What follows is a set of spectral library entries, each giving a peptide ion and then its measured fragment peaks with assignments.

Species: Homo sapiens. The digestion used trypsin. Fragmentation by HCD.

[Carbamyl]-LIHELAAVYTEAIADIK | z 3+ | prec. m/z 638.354
101.071 5
102.056 15 E immonium
102.068 6
104.053 9
110.072 10 H immonium
119.050 6
120.081 33
123.081 5
129.102 23 a1
130.086 11 y1-NH3
133.086 20
136.076 100 Y immonium
147.113 26 y1
157.097 8 b1
157.134 8 int LA-CO
175.054 8
175.119 7
177.112 7
185.128 10 int LA
192.102 5
198.149 5
201.123 6
203.103 6 int TE-CO
213.087 6 int TE-H2O
231.097 11 int TE
233.165 7
237.123 10 int YT-CO
246.091 7
247.108 15 int YT-H2O
260.197 39 y2
265.119 10 int YT
300.156 11 int IAD
302.134 7 int TEA
314.172 5 int ELA
325.292 5
339.274 8
346.176 5
355.188 8
371.192 13 int AIAD
375.224 11 y3
376.149 5
407.235 10
446.261 23 y4
500.237 5
503.266 5 y9-H2O++
522.268 5
536.283 27 b4
559.346 20 y5
601.288 7
630.382 37 y6
632.323 5
633.332 8 b11-H2O++
649.367 34 b5
704.357 5
720.405 58 b6
741.405 5
748.431 6
759.425 32 y7
791.441 88 b7
860.474 40 y8
890.511 41 b8
1005.530 7 y9-H2O
1023.538 16 y9
1059.495 6
Assignment confidence: 99%

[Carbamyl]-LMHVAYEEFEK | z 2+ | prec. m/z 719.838
102.056 12 E immonium
104.053 15 M immonium
110.072 100 H immonium
120.081 50 F immonium
129.102 47 a1
130.086 24 y1-NH3
136.076 20 Y immonium
147.113 33 y1
157.097 24 b1
159.092 8
169.134 6
175.119 10
187.144 7
197.129 6
198.087 6
209.140 20 int HV-CO
216.098 10
217.136 6
218.151 7
233.165 16
237.135 20 int HV
240.134 6
241.112 6 int MH-CO
258.145 15 y2-H2O
261.160 9
269.107 20 int MH
276.156 12 y2
277.119 6 int EF
293.112 6 int YE
330.182 14
348.192 7
368.176 9 int MHV
382.191 24
397.203 13 a3
408.170 9
420.209 6
423.224 23 y3
425.197 54 b3
440.216 6
481.261 7
511.255 8
524.265 24 b4
533.295 6
552.266 15 y4
576.272 53 y9++
595.307 14 b5
641.791 11 y10++
681.312 11 y5
698.336 13
711.319 7 p-NH3++
729.322 6
758.357 6
762.411 6
844.373 23 y6
887.410 7 b7
915.410 89 y7
925.478 8
926.475 8
994.429 31
996.495 7
997.510 7
1014.478 54 y8
1016.466 17
1151.538 20 y9
Assignment confidence: 99%

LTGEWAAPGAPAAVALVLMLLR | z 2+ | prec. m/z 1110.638
120.081 3
133.086 3
159.092 8 W immonium
175.119 4 y1
215.139 4 b2
226.119 4 int APG
258.125 4 int WA
288.118 5 int TGE
316.130 2 int EW
329.162 5 int WAA
339.205 3 int PAAV
356.184 2
373.153 7 int GEW
383.193 2 b4-H2O
401.204 6 b4
412.188 3
427.220 3
430.195 3
444.187 5 int GEWA
454.231 3
465.246 2 int PGAPAA
472.243 5
474.198 5 int TGEW
498.265 3
500.213 2
515.228 4
525.269 5
527.222 6
532.327 3 y4
542.264 3
543.279 7
545.235 9
559.287 3 a5
569.272 2 b5-H2O
587.281 4 b5
588.279 5
598.262 11
613.299 8
616.272 17
628.308 3
630.325 4 a6
640.307 8 b6-H2O
645.413 4 y5
658.319 12 b6
683.351 2
684.335 9
701.361 7 a7
711.346 15 b7-H2O
729.356 21 b7
744.485 3 y6
746.457 7 y15++
781.976 3 y16++
782.477 3 y16++ isotope
883.428 2 b9
928.604 5 y8
954.468 5 b10
1027.669 2 y9
1098.706 3 y10
1266.799 35 y12
1337.844 3 y13
1394.857 5 y14
1491.909 100 y15
1562.948 17 y16
1633.989 7 y17
Assignment confidence: 99%

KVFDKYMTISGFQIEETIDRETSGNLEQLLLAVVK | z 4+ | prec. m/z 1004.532
297.156 17
345.250 18 y3
416.287 27 y4
490.267 20 b4
529.371 29 y5
642.455 39 y6
695.365 18
709.363 13 b12++
717.875 16
718.376 17
735.428 12
755.537 36 y7
764.389 16 b6-NH3
773.393 48 b13++
829.934 19 b14++
883.598 47 y8
884.612 21
894.458 16 b15++
912.464 20 b7
943.528 13
964.468 14
992.566 13
995.486 15
999.567 16 y18++
1000.081 15
1000.542 18
1002.517 14
1012.645 44 y9
1013.686 20
1044.561 12
1045.537 14
1050.087 31 y19++
1053.557 12
1102.594 13
1108.573 13
1114.610 48 y20++
1126.576 30
1170.118 16 y21-H2O++
1173.621 15
1179.136 100 y21++
1180.606 32
1181.588 12
1192.623 14
1213.628 19 b10
1235.683 87 y22++
1237.643 12
1263.674 17
1270.651 16 b11
1292.671 12
1297.685 15
1299.708 36 y23++
1373.737 18
1389.158 12
1401.742 23 y25++
1417.704 28 b12
1418.727 22
1435.743 28
1436.742 33 y26-NH3++
1445.274 24 y26++
1445.748 63
1446.229 61
1447.196 20
1502.283 15
1545.782 15 b13
Assignment confidence: 99%